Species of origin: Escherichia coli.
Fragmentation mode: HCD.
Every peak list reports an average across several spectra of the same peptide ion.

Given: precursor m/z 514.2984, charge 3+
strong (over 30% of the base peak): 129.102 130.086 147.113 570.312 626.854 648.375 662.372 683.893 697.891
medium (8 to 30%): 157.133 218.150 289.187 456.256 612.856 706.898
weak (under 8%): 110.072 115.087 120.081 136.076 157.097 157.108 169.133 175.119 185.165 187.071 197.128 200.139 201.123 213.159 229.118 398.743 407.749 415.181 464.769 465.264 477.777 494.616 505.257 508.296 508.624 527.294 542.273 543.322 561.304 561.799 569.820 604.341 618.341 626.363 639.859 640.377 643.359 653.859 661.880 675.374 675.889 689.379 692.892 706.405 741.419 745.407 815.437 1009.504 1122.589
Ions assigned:
y1 +K: 147.113
y2 +A: 218.150
y3 +A: 289.187
y7: 745.407
y10++ +ALR: 543.322
y12++ +AE: 643.359
y13++ +V: 692.892
b4: 456.256
b5 +A: 527.294
b6 +L: 640.377
b7++ +R: 398.743
b10++ +DDL: 570.312
b11++ +L: 626.854
b12++ +A: 662.372
b13++ +A: 697.891
y1-H2O: 129.102
y1-NH3: 130.086
y2-H2O: 200.139
y2-NH3: 201.123
y13-H2O++: 683.893
b2-NH3++: 120.081
b9-NH3: 1009.504
b9-NH3++: 505.257
b10-NH3: 1122.589
b10-H2O++: 561.304
b10-NH3++: 561.799
b11-NH3++: 618.341
b12-NH3++: 653.859
b13-NH3++: 689.379
precursor-H2O+++: 508.296
precursor-NH3+++: 508.624
int(DL): 229.118
Possible sequences:
  RVAEALRDDLLAAK (0.99)
PTMs: none; Theoretical neutral mass: 1539.8733 Da; Intensity explained: 77%; Backbone bonds with an ion: 10 of 13; Protein match: Sulfite reductase [NADPH] flavoprotein alpha-component (cysJ, P38038)